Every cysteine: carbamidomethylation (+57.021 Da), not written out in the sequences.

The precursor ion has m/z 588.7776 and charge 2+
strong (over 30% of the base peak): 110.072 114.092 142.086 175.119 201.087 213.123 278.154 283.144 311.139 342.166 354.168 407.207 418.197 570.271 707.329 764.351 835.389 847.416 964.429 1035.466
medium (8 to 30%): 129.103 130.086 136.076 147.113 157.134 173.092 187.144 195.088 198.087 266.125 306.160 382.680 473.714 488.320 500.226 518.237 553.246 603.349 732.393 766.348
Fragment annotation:
| m/z | ion |
|---|---|
| 175.12 | y1 |
| 306.16 | y2 |
| 407.21 | y3 |
| 570.27 | y4 |
| 707.33 | y5 |
| 354.17 | y5 2+ |
| 764.35 | y6 |
| 382.68 | y6 2+ |
| 835.39 | y7 |
| 418.20 | y7 2+ |
| 964.43 | y8 |
| 1035.47 | y9 |
| 518.24 | y9 2+ |
| 142.09 | b1 |
| 213.12 | b2 |
| 342.17 | b3 |
| 553.25 | y4-NH3 |
| 473.71 | y8-H2O 2+ |
| 114.09 | a1 |
| 173.09 | internal AE-CO |
| 195.09 | internal GH |
| 201.09 | internal AE |
| 266.13 | internal AGH |
| 110.07 | immonium H |
| 136.08 | immonium Y |
First choice: (ac)-VAEAGHYTMR
Match confidence: very strong
Alternatives: -
Modifications: acetylation on the N-terminus | Monoisotopic mass: 1175.5393 Da | Protein: Platelet-derived growth factor receptor beta (PDGFRB, P09619) | Position in protein: 388-397 | Taxon: Homo sapiens | Residues whose order the peaks leave open: none

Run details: The sample was obtained from Homo sapiens. Proteins were cut into peptides with trypsin. The data were collected using HCD fragmentation.